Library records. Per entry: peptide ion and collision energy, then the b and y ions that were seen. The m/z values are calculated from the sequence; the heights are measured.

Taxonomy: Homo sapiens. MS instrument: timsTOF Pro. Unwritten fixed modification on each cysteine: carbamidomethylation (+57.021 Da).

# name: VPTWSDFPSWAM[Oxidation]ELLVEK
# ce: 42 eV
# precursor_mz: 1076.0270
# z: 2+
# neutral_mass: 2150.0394
# Mass,Relative,ion
484.255,0.926,b4+
488.308,0.750,y4+
686.314,0.083,b6+
948.507,0.629,y8+
1203.547,1.000,b10+
1318.671,0.306,y11+

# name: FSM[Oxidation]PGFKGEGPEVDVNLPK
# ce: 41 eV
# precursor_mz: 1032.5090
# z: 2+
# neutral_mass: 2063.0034
# Mass,Relative,ion
244.166,0.841,y2+
357.250,1.000,y3+
570.361,0.066,y5+
811.381,0.623,b7+
997.445,0.669,b9+
1253.637,0.636,y12+

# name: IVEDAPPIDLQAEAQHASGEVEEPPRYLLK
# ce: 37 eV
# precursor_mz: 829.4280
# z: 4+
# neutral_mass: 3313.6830
# Mass,Relative,ion
213.160,0.973,b2+
443.779,0.679,y7++
457.229,0.514,b4+
528.266,0.385,b5+
622.356,0.633,y10++
625.319,1.000,b6+
862.952,0.816,y15++
886.551,0.697,y7+
950.483,0.523,b9+
1062.540,0.633,y19++

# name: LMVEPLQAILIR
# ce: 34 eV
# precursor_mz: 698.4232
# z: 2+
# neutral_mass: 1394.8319
# Mass,Relative,ion
245.132,0.369,b2+
288.203,0.383,y2+
344.200,0.328,b3+
401.287,0.664,y3+
473.243,0.270,b4+
514.371,0.113,y4+
585.408,0.668,y5+
713.467,0.412,y6+
826.551,0.139,y7+
923.604,1.000,y8+
995.559,0.161,b9+
1052.646,0.380,y9+
1108.643,0.248,b10+
1151.715,0.515,y10+

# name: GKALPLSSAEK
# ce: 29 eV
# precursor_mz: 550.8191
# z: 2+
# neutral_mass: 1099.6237
# Mass,Relative,ion
276.155,0.910,y2+
347.193,0.743,y3+
521.257,1.000,y5+
731.393,0.749,y7+
754.446,0.611,b8+
825.483,0.736,b9+
954.525,0.635,b10+

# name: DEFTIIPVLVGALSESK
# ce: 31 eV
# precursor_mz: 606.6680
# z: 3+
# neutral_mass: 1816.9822
# Mass,Relative,ion
450.219,0.292,y4+
550.322,0.379,y11++
563.304,0.081,y5+
606.277,0.683,b5+
634.341,0.491,y6+
691.362,0.541,y7+
719.361,0.509,b6+
790.430,1.000,y8+
816.414,0.633,b7+
903.515,0.516,y9+
915.482,0.211,b8+
1002.583,0.373,y10+
1028.566,0.435,b9+
1099.636,0.186,y11+

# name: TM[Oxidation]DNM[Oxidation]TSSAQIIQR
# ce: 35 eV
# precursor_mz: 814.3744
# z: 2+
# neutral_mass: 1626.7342
# Mass,Relative,ion
249.090,1.000,b2+
303.178,0.921,y2+
416.262,0.978,y3+
625.196,0.472,b5+
1212.487,0.809,b11+